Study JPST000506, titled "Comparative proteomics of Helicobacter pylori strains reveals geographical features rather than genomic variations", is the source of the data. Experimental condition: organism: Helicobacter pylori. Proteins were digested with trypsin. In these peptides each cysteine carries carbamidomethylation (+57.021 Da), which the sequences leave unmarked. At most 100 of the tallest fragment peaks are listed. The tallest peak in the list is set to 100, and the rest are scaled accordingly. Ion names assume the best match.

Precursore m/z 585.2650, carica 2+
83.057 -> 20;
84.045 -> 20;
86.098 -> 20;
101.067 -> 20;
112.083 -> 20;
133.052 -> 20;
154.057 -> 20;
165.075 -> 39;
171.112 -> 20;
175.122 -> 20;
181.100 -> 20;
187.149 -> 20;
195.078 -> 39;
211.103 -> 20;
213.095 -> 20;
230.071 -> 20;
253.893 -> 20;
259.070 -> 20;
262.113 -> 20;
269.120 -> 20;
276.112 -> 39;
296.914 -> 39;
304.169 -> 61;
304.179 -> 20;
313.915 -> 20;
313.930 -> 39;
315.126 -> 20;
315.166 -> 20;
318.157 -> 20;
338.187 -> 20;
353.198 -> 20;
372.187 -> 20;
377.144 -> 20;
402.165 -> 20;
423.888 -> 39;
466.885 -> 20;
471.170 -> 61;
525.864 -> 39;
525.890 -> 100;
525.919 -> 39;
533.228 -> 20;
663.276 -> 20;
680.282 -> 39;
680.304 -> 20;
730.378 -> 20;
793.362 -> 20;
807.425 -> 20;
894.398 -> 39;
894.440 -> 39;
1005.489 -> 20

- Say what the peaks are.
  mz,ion
175.122,y1 +R
304.169,y2 +E
533.228,y4 +ND
680.304,y5 +F
793.362,y6 +L
894.440,y7 +T
276.112,b2 +M(ox)Q
377.144,b3 +T
402.165,y3-NH3
663.276,y5-NH3
1005.489,y8-NH3
259.070,b2-NH3
84.045,immonium E-H2O
86.098,immonium L/I

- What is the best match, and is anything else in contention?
  M(ox)QTLFNDER
Match probability: 99%
Other contenders: none close

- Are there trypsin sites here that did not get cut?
  It has none.